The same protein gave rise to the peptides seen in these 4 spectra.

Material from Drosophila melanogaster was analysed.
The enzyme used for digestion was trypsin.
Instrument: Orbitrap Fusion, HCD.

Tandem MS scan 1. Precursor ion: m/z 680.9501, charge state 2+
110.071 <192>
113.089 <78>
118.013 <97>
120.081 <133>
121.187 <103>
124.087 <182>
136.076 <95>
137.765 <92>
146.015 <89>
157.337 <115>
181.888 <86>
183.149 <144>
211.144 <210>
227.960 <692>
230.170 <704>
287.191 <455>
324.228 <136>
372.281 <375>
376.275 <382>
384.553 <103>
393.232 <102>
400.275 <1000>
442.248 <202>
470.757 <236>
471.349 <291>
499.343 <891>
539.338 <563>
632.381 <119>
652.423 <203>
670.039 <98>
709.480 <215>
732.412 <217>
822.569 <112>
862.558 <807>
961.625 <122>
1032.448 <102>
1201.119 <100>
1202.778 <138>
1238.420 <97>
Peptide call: (tmt)-GLVPLIYK(tmt) (prob. 99%)
Peaks accounted for:
110.071 <192> ?
113.089 <78> ?
118.013 <97> ?
120.081 <133> ?
121.187 <103> ?
124.087 <182> ?
136.076 <95> imm. Y
137.765 <92> ?
146.015 <89> ?
157.337 <115> ?
181.888 <86> ?
183.149 <144> PL-CO internal
211.144 <210> PL internal
227.960 <692> ?
230.170 <704> tag ion
287.191 <455> b1
324.228 <136> PLI internal
372.281 <375> a2
376.275 <382> y1
384.553 <103> ?
393.232 <102> ?
400.275 <1000> b2
442.248 <202> ?
470.757 <236> ?
471.349 <291> a3
499.343 <891> b3
539.338 <563> y2
632.381 <119> ?
652.423 <203> y3
670.039 <98> ?
709.480 <215> b5
732.412 <217> ?
822.569 <112> b6
862.558 <807> y5
961.625 <122> y6
1032.448 <102> ?
1201.119 <100> ?
1202.778 <138> ?
1238.420 <97> ?

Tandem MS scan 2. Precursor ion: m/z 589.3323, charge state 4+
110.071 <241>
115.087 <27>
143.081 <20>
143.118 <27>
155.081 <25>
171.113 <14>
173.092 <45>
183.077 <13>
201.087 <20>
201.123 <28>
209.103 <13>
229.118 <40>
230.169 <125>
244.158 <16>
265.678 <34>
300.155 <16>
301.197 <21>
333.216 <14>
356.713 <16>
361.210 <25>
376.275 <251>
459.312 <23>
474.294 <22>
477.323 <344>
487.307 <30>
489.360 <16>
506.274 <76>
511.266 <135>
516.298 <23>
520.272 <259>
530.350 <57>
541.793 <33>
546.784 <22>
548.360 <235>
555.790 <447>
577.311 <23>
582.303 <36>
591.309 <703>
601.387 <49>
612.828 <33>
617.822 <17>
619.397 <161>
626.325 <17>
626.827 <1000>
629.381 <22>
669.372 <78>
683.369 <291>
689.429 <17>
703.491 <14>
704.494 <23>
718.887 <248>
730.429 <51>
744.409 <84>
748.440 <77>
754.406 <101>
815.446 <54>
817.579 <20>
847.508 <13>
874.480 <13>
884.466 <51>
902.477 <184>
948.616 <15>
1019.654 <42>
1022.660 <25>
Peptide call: (tmt)-GAGTIDASHAAAIAAVEAATK(tmt) (prob. 99%)
Peaks accounted for:
110.071 <241> imm. H
115.087 <27> AA-CO internal
143.081 <20> AA internal
143.118 <27> AV-CO internal
155.081 <25> AT-H2O internal
171.113 <14> AV internal
173.092 <45> AT internal
183.077 <13> EA-H2O internal
201.087 <20> EA internal
201.123 <28> ID-CO internal
209.103 <13> HA internal
229.118 <40> ID internal
230.169 <125> tag ion
244.158 <16> ?
265.678 <34> y3-H2O 2+
300.155 <16> IDA internal
301.197 <21> y4-H2O 2+
333.216 <14> ?
356.713 <16> ?
361.210 <25> ?
376.275 <251> y1
459.312 <23> y2-H2O
474.294 <22> ?
477.323 <344> y2
487.307 <30> ?
489.360 <16> ?
506.274 <76> ?
511.266 <135> b9-H2O 2+
516.298 <23> b4
520.272 <259> b9 2+
530.350 <57> y3-H2O
541.793 <33> ?
546.784 <22> b10-H2O 2+
548.360 <235> y3
555.790 <447> b10 2+
577.311 <23> ?
582.303 <36> b11-H2O 2+
591.309 <703> b11 2+
601.387 <49> y4-H2O
612.828 <33> ?
617.822 <17> b12-H2O 2+
619.397 <161> y4
626.325 <17> ?
626.827 <1000> b12 2+
629.381 <22> b5
669.372 <78> ?
683.369 <291> b13 2+
689.429 <17> ?
703.491 <14> ?
704.494 <23> ?
718.887 <248> b14 2+
730.429 <51> y5-H2O
744.409 <84> b6
748.440 <77> y5
754.406 <101> b15 2+
815.446 <54> b7
817.579 <20> ?
847.508 <13> y6
874.480 <13> a8
884.466 <51> b8-H2O
902.477 <184> b8
948.616 <15> ?
1019.654 <42> ?
1022.660 <25> ?

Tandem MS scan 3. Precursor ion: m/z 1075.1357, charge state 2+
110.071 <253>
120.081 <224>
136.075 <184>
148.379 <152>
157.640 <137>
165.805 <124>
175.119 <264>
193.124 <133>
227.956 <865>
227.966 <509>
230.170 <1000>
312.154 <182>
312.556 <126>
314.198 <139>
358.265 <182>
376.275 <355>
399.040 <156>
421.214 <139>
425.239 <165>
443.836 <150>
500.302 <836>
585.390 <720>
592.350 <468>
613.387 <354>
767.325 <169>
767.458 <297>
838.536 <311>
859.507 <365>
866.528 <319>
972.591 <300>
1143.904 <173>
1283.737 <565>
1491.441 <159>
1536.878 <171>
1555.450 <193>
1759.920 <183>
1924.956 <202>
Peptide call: (tmt)-GVNLPGVPVDLPAVSEK(tmt) (prob. 99%)
Peaks accounted for:
110.071 <253> ?
120.081 <224> ?
136.075 <184> ?
148.379 <152> ?
157.640 <137> ?
165.805 <124> ?
175.119 <264> ?
193.124 <133> ?
227.956 <865> ?
227.966 <509> ?
230.170 <1000> tag ion
312.154 <182> PVD internal
312.556 <126> ?
314.198 <139> ?
358.265 <182> a2
376.275 <355> y1
399.040 <156> ?
421.214 <139> ?
425.239 <165> PVDL internal
443.836 <150> ?
500.302 <836> b3
585.390 <720> a4
592.350 <468> y3
613.387 <354> b4
767.325 <169> ?
767.458 <297> b6
838.536 <311> a7
859.507 <365> y6
866.528 <319> b7
972.591 <300> y7
1143.904 <173> ?
1283.737 <565> y10
1491.441 <159> ?
1536.878 <171> y13
1555.450 <193> ?
1759.920 <183> ?
1924.956 <202> ?

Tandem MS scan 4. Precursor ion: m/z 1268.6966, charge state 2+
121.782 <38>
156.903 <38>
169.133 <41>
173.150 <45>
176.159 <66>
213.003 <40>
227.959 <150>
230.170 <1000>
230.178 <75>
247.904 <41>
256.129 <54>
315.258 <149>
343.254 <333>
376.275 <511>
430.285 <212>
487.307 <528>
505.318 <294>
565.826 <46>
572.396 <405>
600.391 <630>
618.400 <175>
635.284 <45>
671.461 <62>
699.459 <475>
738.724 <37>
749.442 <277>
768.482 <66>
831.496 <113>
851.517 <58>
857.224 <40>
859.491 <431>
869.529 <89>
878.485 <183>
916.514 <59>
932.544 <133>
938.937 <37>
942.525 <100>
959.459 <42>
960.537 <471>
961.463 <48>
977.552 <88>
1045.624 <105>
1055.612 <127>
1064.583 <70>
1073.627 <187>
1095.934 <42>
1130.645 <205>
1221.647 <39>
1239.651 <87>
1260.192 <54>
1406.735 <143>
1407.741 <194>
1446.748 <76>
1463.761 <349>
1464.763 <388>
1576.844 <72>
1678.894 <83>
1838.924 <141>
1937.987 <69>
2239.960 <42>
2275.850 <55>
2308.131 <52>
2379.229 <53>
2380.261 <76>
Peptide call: (tmt)-LSGIVC(cam)TIGPASSSVEMLEK(tmt) (prob. 99%)
Peaks accounted for:
121.782 <38> ?
156.903 <38> ?
169.133 <41> ?
173.150 <45> ?
176.159 <66> ?
213.003 <40> ?
227.959 <150> ?
230.170 <1000> tag ion
230.178 <75> ?
247.904 <41> ?
256.129 <54> PAS internal
315.258 <149> a1
343.254 <333> b1
376.275 <511> y1
430.285 <212> b2
487.307 <528> b3
505.318 <294> y2
565.826 <46> ?
572.396 <405> a4
600.391 <630> b4
618.400 <175> y3
635.284 <45> ?
671.461 <62> a5
699.459 <475> b5
738.724 <37> ?
749.442 <277> y4
768.482 <66> ?
831.496 <113> a6
851.517 <58> ?
857.224 <40> ?
859.491 <431> b6
869.529 <89> ?
878.485 <183> y5
916.514 <59> ?
932.544 <133> a7
938.937 <37> ?
942.525 <100> b7-H2O
959.459 <42> ?
960.537 <471> b7
961.463 <48> ?
977.552 <88> y6
1045.624 <105> a8
1055.612 <127> b8-H2O
1064.583 <70> y7
1073.627 <187> b8
1095.934 <42> ?
1130.645 <205> b9
1221.647 <39> ?
1239.651 <87> ?
1260.192 <54> ?
1406.735 <143> y11
1407.741 <194> y11 iso1
1446.748 <76> ?
1463.761 <349> y12
1464.763 <388> y12 iso1
1576.844 <72> y13
1678.894 <83> ?
1838.924 <141> ?
1937.987 <69> ?
2239.960 <42> ?
2275.850 <55> ?
2308.131 <52> ?
2379.229 <53> ?
2380.261 <76> ?

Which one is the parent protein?
Pyruvate kinase (Pyk, O62619).

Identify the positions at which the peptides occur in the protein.
LSGIVCTIGPASSSVEMLEK (47-66), GVNLPGVPVDLPAVSEK (211-227), GAGTIDASHAAAIAAVEAATK (404-424), GLVPLIYK (470-477).

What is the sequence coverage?
66 of the 533 residues, or 12%.